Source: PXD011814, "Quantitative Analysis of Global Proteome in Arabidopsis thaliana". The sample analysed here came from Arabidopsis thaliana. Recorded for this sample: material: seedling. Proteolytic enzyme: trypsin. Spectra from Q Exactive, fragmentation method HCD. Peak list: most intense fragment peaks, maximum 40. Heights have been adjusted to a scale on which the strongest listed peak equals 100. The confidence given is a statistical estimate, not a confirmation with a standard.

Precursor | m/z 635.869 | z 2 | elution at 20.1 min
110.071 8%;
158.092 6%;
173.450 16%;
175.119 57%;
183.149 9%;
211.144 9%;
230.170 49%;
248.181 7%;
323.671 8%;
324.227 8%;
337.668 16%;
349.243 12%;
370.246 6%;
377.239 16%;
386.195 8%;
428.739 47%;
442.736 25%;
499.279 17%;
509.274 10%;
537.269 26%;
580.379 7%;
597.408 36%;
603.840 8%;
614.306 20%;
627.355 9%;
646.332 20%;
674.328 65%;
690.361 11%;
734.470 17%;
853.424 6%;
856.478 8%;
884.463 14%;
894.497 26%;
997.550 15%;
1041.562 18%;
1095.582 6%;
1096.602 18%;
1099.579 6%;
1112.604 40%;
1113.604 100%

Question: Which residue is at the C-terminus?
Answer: Arginine (R).

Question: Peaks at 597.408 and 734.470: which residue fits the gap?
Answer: Spacing 137.062 -> histidine (H), residue mass 137.059.

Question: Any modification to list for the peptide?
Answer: Yes, this peptide has a TMT 6/10/11-plex tag on the N-terminus and carbamidomethylation on C2.

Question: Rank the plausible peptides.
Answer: [+229.1629]-FC[+57.0215]HPILVR
Est. probability: 0.99

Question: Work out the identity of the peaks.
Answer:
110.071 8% H immonium;
158.092 6% y1-NH3;
173.450 16% unknown;
175.119 57% y1;
183.149 9% internal-PI-CO;
211.144 9% internal-PI;
230.170 49% tag ion;
248.181 7% unknown;
323.671 8% unknown;
324.227 8% internal-PIL;
337.668 16% unknown;
349.243 12% a1;
370.246 6% y3-NH3;
377.239 16% b1;
386.195 8% b4^2;
428.739 47% unknown;
442.736 25% b5^2;
499.279 17% b6^2;
509.274 10% a2;
537.269 26% b2;
580.379 7% y5-NH3;
597.408 36% y5;
603.840 8% unknown;
614.306 20% unknown;
627.355 9% precursor-NH3^2;
646.332 20% a3;
674.328 65% b3;
690.361 11% unknown;
734.470 17% y6;
853.424 6% unknown;
856.478 8% unknown;
884.463 14% b5;
894.497 26% y7;
997.550 15% b6;
1041.562 18% unknown;
1095.582 6% unknown;
1096.602 18% unknown;
1099.579 6% unknown;
1112.604 40% unknown;
1113.604 100% unknown